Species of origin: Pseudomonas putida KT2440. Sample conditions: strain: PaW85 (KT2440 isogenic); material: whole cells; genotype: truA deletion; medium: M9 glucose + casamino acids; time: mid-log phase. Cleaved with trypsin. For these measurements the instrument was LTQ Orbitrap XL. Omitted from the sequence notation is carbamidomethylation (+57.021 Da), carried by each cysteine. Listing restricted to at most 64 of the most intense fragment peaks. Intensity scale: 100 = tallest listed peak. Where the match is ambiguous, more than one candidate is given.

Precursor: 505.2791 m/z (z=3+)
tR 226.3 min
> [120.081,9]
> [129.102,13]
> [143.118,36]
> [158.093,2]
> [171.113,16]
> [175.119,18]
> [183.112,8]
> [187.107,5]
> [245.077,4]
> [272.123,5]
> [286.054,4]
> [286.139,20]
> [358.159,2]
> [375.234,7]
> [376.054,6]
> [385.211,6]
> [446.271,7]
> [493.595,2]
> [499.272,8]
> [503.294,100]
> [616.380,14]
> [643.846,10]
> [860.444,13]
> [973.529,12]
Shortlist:
- GLDVGVLDEIGASLR (confidence 99%)
PTMs: none | Formula: C65H112N18O23 | Bond coverage: 10 of 14 | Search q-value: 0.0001 | Source protein: Phosphoserine phosphatase (serB, Q88DB8) | Position in protein: 258-272 | Organism: Pseudomonas putida | Neutral mass: 1512.815 Da | Residues the ladder does not order: G1-L2, G5-V6, D8-E9, S13-L14
Assigned peaks:
503.294 y5
143.118 a2
286.139 b3
175.119 y1
171.113 b2
616.380 y6
860.444 y8
973.529 y9
499.272 precursor-H2O+++
375.234 y3
446.271 y4
385.211 b4
272.123 internal DVG
245.077 internal DE
358.159 internal LDE
158.093 y1-NH3